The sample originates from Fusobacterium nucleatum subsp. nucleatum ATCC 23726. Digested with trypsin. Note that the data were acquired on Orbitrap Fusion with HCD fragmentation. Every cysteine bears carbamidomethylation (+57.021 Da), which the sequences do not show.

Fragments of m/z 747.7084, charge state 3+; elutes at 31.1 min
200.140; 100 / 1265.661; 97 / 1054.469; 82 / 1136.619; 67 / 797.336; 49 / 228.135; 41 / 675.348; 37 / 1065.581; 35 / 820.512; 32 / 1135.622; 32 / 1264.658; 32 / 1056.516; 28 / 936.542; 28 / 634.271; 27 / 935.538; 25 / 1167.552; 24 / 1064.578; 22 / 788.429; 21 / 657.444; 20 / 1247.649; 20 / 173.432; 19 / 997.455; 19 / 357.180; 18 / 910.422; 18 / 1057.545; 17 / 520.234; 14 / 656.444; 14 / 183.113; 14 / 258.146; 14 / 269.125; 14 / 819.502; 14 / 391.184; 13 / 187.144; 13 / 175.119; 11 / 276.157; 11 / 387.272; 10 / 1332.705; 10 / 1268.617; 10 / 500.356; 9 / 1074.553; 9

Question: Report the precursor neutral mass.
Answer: First m/z − 1.00728, then × 3: 2240.103 Da.

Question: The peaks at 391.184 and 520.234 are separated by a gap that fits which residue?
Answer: Taking the difference yields 129.050, in agreement with glutamate (E), residue mass 129.043.

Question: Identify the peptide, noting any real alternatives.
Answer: FGKENVINATIGSLYNEDEK (almost certain, 99%)

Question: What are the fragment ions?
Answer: 258.146 y2-H2O, 276.157 y2, 391.184 y3, 520.234 y4, 634.271 y5, 675.348 b6, 788.429 b7, 797.336 y6, 910.422 y7, 997.455 y8, 1054.469 y9, 1057.545 b10-NH3, 1074.553 b10, 1167.552 y10, 1268.617 y11

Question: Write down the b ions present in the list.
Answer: b6, b7 and b10.

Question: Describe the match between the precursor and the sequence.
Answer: The computed m/z is 747.7060; the error is therefore +3.2 ppm.

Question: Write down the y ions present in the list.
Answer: y2, y3, y4, y5, y6, y7, y8, y9, y10 and y11.

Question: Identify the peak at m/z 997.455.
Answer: The m/z 997.455 peak is y8, meaning the last 8 residues (SLYNEDEK), charge 1+.